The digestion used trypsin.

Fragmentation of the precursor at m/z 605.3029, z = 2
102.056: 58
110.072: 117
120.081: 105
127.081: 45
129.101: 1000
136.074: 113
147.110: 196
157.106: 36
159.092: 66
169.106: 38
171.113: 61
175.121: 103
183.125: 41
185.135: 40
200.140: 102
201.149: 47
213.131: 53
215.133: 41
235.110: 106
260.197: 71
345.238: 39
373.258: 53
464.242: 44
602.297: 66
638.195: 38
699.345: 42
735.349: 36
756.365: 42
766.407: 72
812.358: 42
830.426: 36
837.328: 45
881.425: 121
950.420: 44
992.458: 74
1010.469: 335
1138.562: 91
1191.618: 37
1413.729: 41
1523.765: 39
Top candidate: AKEDYDDLLK
ID confidence: confident
Mods: none
Molecular formula: C53H84N12O20
Error: -1.0 ppm
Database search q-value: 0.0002
Precursor neutral mass: 1208.591 Da
Fragment ions:
102.056: immonium E
129.101: y1-H2O
136.074: immonium Y
147.110: y1
200.140: b2
260.197: y2
837.328: b7
881.425: y7
950.420: b8
992.458: y8-H2O
1010.469: y8
1138.562: y9